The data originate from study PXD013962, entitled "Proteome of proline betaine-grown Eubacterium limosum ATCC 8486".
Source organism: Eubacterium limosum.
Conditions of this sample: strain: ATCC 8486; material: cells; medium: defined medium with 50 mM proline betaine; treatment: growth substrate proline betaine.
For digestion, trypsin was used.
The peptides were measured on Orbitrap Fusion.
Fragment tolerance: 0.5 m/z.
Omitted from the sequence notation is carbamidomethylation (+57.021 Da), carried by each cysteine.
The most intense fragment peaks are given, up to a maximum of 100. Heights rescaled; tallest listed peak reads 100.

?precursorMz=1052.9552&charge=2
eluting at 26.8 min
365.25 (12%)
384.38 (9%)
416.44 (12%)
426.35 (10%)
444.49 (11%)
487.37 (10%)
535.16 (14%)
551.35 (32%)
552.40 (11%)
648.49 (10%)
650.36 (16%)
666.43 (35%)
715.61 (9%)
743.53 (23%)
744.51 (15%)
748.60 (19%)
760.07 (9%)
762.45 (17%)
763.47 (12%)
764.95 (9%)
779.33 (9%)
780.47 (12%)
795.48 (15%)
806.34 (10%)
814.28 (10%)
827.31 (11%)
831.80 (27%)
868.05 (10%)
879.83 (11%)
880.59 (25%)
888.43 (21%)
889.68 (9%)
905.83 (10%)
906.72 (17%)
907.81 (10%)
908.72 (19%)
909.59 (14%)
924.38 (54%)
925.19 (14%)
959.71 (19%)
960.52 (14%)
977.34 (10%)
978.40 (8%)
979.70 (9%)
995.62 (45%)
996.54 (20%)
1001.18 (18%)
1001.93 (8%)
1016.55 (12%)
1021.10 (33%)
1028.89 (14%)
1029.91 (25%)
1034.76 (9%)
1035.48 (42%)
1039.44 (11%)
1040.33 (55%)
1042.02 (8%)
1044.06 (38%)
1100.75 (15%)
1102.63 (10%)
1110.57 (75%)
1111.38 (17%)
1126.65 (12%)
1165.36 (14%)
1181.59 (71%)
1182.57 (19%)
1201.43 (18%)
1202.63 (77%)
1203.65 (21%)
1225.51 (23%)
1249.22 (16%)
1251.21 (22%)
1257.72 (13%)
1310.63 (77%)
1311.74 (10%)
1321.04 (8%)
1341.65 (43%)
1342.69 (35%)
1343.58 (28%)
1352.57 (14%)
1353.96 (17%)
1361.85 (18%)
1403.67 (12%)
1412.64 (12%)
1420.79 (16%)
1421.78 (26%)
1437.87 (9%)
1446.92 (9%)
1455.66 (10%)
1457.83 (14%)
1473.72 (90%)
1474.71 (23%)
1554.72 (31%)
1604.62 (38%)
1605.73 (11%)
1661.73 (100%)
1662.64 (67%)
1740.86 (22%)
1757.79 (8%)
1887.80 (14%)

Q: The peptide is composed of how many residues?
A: 20 residues.

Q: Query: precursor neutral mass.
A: That works out to 2103.896 Da: (m/z − 1.00728) × 2.

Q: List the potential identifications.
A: VSASVGMYEADDTIDGEM[+15.9949]AK
Confidence in the match: 99%

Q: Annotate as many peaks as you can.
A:
* 365.25 = y3
* 426.35 = b5-H2O
* 551.35 = y5
* 552.40 = y5 13C
* 666.43 = y6
* 762.45 = y7-NH3
* 779.33 = y7
* 795.48 = b8
* 880.59 = y8
* 924.38 = b9 or y17++
* 995.62 = b10 or y9
* 1044.06 = precursor-H2O++
* 1110.57 = y10
* 1111.38 = y10 13C
* 1181.59 = y11
* 1182.57 = y11 13C
* 1225.51 = b12
* 1310.63 = y12
* 1311.74 = y12 13C
* 1421.78 = b14-H2O
* 1455.66 = y13-H2O
* 1473.72 = y13
* 1474.71 = y13 13C
* 1554.72 = b15
* 1604.62 = y14
* 1605.73 = y14 13C
* 1661.73 = y15
* 1662.64 = y15 13C
* 1740.86 = b17
* 1887.80 = b18

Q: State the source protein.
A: Phosphomethylpyrimidine synthase (B2M23_05590, A0AAC9QT29), residues 62 to 81; it is shared, with other genes numbering 1.